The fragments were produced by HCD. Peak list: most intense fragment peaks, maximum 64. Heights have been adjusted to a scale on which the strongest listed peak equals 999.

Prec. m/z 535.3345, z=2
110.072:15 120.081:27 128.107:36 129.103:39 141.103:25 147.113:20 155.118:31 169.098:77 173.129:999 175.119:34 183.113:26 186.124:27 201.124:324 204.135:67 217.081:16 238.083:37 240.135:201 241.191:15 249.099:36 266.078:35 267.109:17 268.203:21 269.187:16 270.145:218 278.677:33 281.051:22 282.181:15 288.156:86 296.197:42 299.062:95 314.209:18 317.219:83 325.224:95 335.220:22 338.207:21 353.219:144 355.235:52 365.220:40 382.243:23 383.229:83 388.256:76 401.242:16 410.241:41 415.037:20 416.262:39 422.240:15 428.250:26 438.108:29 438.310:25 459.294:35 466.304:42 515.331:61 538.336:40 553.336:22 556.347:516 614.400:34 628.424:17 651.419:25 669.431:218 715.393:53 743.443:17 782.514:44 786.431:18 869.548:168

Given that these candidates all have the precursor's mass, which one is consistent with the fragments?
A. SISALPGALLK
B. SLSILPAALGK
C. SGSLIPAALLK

Best fit: B
Match counts for b and y ions: 5 for A, 14 for B and 1 for C.

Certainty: 0.99
Fragment assignments: {"129.103": "y1-18", "141.103": "int. PA-28", "147.113": "y1", "169.098": "int. PA", "173.129": "a2", "183.113": "b2-18", "186.124": "y2-18", "201.124": "b2", "204.135": "y2", "240.135": "int. PAA", "270.145": "b3-18", "278.677": "y6^2", "282.181": "int. LPA", "288.156": "b3", "296.197": "int. LSI-18", "314.209": "int. LSI", "317.219": "y3", "335.220": "y7^2", "353.219": "int. LPAA", "383.229": "b4-18", "388.256": "y4", "401.242": "b4", "410.241": "int. PAALG", "459.294": "y5", "556.347": "y6", "669.431": "y7", "782.514": "y8", "869.548": "y9"}